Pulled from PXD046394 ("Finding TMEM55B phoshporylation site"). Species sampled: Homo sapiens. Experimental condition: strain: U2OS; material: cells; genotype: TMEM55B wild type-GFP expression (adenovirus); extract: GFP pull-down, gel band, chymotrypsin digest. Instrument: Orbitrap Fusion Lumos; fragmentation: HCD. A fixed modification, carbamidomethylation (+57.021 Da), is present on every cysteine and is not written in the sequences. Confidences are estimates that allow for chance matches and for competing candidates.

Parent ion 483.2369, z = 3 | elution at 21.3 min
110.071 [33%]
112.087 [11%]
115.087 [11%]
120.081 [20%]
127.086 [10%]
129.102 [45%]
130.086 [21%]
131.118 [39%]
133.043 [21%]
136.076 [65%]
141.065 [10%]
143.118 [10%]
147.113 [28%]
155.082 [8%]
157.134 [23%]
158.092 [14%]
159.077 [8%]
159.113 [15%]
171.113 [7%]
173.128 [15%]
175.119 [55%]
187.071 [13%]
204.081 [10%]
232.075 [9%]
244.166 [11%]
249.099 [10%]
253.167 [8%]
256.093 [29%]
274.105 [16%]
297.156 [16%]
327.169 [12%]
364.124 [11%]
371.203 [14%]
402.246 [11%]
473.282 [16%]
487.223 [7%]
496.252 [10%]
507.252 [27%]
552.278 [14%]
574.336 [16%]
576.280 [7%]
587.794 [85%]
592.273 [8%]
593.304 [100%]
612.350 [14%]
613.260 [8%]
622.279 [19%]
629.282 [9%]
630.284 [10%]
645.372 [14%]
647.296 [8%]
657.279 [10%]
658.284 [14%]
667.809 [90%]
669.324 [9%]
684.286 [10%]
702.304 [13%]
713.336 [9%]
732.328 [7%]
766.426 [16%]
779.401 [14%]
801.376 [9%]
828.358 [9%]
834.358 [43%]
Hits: {"LCALRPDDSSSAR": "near certain, 99%"}
Modified residues: only the fixed ones; Molecular formula: C57H98N20O22S; Monoisotopic mass: 1446.6885 Da; Matched intensity: 31%; Protein: HEAT repeat-containing protein 6 (HEATR6, Q6AI08); Measured neutral mass: 1446.689 Da; Order taken from the database: L4-R5, P6-D7, S9-A12
Assigned peaks: 667.809 y12++; 587.794 y11++; 175.119 y1+; 834.358 y8+; 507.252 y5+; 133.043 Imm-C(cam); 622.279 y6+; 552.278 y10++; 158.092 y1-NH3+; 112.087 Imm-R-NH3; 487.223 y9-NH3++